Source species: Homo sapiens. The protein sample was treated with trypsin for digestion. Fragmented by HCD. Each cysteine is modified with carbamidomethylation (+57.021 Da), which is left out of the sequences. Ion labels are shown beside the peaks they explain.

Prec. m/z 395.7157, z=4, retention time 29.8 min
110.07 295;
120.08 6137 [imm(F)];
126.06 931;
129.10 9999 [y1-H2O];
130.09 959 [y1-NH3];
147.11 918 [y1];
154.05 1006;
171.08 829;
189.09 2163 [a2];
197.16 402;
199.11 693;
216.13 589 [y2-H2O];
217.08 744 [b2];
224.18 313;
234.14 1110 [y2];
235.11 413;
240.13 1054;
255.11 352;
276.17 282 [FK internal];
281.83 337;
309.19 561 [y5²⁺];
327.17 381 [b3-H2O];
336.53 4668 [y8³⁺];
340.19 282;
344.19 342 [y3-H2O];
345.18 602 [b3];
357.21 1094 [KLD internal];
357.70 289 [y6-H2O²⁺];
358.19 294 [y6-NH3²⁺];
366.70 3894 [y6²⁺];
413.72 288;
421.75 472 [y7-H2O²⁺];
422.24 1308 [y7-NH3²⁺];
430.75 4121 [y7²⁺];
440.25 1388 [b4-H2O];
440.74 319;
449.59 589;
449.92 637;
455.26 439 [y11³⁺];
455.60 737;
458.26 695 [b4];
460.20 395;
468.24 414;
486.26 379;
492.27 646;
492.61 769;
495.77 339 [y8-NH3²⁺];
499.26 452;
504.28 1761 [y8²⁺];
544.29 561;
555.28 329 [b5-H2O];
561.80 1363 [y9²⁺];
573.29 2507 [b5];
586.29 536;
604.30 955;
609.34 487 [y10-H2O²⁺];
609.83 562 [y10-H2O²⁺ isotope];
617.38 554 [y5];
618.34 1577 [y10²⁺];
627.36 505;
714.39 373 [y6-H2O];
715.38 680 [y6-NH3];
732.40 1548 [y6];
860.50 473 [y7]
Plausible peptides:
- SEKLDFKDRVQSK, very strong
Modifications: none; Molecular formula: C68H114N20O23; Mass error: -1.8 ppm; Bond coverage: 9 of 12; Source protein: Microtubule-associated protein tau (MAPT, P10636); Residues whose order the peaks leave open: S1-E2, R9-Q11